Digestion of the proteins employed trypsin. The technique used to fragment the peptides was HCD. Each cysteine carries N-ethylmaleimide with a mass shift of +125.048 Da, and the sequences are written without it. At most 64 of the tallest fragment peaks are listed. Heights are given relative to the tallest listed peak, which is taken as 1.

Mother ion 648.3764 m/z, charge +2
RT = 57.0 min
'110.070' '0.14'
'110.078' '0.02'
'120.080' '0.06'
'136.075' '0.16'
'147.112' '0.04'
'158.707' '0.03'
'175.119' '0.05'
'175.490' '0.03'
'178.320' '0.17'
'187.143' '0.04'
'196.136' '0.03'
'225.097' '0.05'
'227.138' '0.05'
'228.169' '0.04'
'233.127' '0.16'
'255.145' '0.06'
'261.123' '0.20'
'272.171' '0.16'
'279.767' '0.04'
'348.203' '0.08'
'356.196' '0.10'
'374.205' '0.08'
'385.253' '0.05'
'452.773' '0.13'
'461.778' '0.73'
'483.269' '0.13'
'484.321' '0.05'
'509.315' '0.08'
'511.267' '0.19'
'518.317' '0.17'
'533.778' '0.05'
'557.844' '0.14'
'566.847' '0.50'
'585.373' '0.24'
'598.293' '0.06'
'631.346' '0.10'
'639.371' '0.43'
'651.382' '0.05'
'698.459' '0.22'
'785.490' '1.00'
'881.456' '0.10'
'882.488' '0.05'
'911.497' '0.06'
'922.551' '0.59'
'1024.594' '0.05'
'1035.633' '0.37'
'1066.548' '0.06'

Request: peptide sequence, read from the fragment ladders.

The neutral mass of the precursor (m/z 648.3764, 2+) is 1294.738 Da.

Here is the y series, read from the C-terminus and starting from water plus a proton (19.018):
y1 175.119: +156.101 = R
y2 272.171: +97.052 = P
y3 385.253: +113.082 = L/I
y4 484.321: +99.068 = V
y5 585.373: +101.052 = T
y6 698.459: +113.086 = L/I
y7 785.490: +87.031 = S
y8 922.551: +137.061 = H
y9 1035.633: +113.082 = L/I
Last y ion to MH+: 260.11 = maybe L/I + M(+15.99), or P + Y; order not shown

The b-ion series, read from the N-terminus, with a start of 1.007 (one proton):
b2 261.123: +260.116 = maybe L/I + M(+15.99), or P + Y; order not shown
b3 374.205: +113.082 = L/I
b4 511.267: +137.062 = H
b5 598.293: +87.026 = S
b ion 911.497: +313.204 = an unassigned stretch
b ion 1024.594: +113.097 = L/I
Taking water and the last b ion from MH+ leaves 253.14 = maybe P + R; order not shown

Putting the steps together: <gap 260.116>LHSLTVLPR. This is not a full sequence. Any L could be I.

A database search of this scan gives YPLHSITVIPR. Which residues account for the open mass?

The gap of 260.116 is YP, calculated 260.116.
The whole peptide comes to 1294.740 Da, against 1294.738 measured.

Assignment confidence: 99%
Fragment annotation: 175.119 y1 +R, 272.171 y2 +P, 385.253 y3 +I, 484.321 y4 +V, 585.373 y5 +T, 698.459 y6 +I, 785.490 y7 +S, 922.551 y8 +H, 461.778 y8(2+), 1035.633 y9 +L, 518.317 y9(2+), 566.847 y10(2+) +P, 261.123 b2 +YP, 374.205 b3 +L, 511.267 b4 +H, 598.293 b5 +S, 356.196 b6(2+) +I, 911.497 b8 +TV, 1024.594 b9 +I, 255.145 y2-17, 452.773 y8-18(2+), 509.315 y9-18(2+), 557.844 y10-18(2+), 233.127 a2, 483.269 a4, 639.371 p-18(2+), 225.097 internal-HS, 348.203 internal-PLH, 110.070 immonium H, 136.075 immonium Y